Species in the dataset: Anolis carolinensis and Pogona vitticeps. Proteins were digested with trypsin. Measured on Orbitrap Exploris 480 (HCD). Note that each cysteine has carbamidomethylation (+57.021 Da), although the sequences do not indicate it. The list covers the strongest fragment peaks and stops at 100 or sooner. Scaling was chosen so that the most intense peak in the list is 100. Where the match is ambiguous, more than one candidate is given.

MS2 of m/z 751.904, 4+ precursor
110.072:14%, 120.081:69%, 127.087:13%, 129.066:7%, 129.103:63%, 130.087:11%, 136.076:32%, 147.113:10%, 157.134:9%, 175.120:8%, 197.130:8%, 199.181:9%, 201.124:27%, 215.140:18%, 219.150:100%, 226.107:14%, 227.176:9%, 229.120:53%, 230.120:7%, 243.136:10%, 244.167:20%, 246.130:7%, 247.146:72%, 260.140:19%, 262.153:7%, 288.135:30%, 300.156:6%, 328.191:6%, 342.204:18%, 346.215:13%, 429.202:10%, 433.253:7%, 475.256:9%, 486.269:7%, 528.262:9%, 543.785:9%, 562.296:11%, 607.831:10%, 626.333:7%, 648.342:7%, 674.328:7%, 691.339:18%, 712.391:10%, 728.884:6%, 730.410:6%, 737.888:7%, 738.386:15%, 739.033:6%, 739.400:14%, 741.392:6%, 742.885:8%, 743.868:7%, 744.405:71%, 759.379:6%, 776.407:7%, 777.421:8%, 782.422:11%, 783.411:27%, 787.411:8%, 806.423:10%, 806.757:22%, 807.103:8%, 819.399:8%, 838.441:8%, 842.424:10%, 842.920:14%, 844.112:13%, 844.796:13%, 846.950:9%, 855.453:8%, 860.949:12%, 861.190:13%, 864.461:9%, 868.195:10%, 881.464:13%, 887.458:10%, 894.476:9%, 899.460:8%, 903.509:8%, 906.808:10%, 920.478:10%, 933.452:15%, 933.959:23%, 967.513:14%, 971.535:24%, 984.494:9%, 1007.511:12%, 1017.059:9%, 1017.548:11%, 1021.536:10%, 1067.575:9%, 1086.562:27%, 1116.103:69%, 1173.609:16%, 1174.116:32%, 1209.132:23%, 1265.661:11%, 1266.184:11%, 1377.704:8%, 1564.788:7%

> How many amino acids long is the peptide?
26 residues.

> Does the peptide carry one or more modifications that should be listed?
Yes, namely deamidation on N17.

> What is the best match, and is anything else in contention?
- FVVELADPTVELKWYKN(+0.98)GQEIRPSGK (99%)

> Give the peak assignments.
120.08 immonium F; 129.10 y1-18; 130.09 y1-17; 136.08 immonium Y; 147.11 y1; 201.12 internal TV; 215.14 internal EL-28; 219.15 a2; 229.12 internal VE; 230.12 internal VE 13C; 243.14 internal EL; 247.15 b2; 300.16 internal LAD; 328.19 internal VVE; 342.20 internal VEL; 346.22 b3; 429.20 internal ELAD; 475.26 b4; 486.27 y9(2+); 543.79 y10(2+); 607.83 y11(2+); 712.39 b13-18(2+); 744.41 y19(3+); 783.41 b20(3+); 806.42 y21(3+); 806.76 y21(3+) 13C; 844.11 y22(3+); 887.46 b15-17(2+); 894.48 y15-17(2+); 967.51 y16(2+); 971.54 y9; 1017.06 y17(2+); 1017.55 b17(2+); 1067.58 y18(2+); 1086.56 y10; 1116.10 y19(2+); 1173.61 y20(2+); 1174.12 y20(2+) 13C; 1209.13 y21(2+); 1265.66 y22(2+); 1377.70 y12

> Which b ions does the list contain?
b2, b3, b4, b17 and b20.

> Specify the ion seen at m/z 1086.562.
The peak at m/z 1086.562 is y10: the last 10 residues (NGQEIRPSGK), charge 1+.